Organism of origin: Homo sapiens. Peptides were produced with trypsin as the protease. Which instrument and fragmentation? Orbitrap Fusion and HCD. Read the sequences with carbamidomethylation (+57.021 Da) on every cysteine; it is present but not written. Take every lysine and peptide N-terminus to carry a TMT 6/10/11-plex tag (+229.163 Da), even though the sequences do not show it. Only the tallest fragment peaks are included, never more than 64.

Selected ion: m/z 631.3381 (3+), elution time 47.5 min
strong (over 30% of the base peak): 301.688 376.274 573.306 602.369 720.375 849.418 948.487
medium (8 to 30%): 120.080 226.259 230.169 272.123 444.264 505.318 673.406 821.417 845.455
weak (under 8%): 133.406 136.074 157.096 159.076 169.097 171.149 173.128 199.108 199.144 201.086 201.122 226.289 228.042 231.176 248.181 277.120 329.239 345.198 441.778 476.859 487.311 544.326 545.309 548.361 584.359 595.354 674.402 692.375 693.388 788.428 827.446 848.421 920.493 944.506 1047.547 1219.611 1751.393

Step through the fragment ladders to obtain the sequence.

The neutral mass calculated from the precursor m/z 631.3381 and charge 3+ is 1890.992 Da.

The y ions, taken from the C-terminus, build up from water plus a proton (19.018):
y1 376.274: +357.256 = K(+229.16)
y2 505.318: +129.044 = E
y3 602.369: +97.051 = P
y4 673.406: +71.037 = A
y5 788.428: +115.022 = D
y6 845.455: +57.027 = G
From the last y ion up to MH+: 1046.54 = a gap of unknown composition

The b ladder begins at 1.007 (a proton) and is read from the N-terminus:
b1 345.198: +344.191 = D with the terminal +229.16
b2 444.264: +99.066 = V
b3 573.306: +129.042 = E
b4 720.375: +147.069 = F
b5 849.418: +129.043 = E
b6 948.487: +99.069 = V
b7 1047.547: +99.060 = V
b9 1219.611: +172.064 = a gap consistent with D + G

The match is DVEFEVVGDAPEK (calculated mass 1890.998 Da).

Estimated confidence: near certain, 99%
Ion assignments: 376.274 y1, 505.318 y2, 602.369 y3, 301.688 y3^2, 673.406 y4, 788.428 y5, 845.455 y6, 345.198 b1, 444.264 b2, 573.306 b3, 720.375 b4, 849.418 b5, 948.487 b6, 1047.547 b7, 1219.611 b9, 487.311 y2-H2O, 584.359 y3-H2O, 827.446 y6-H2O, 545.309 a3, 692.375 a4, 821.417 a5, 920.493 a6, 157.096 VG internal, 169.097 AP internal, 171.149 VV-CO internal, 199.144 VV internal, 272.123 VGD internal, 277.120 EF internal, 120.080 immonium F, 230.169 tag ion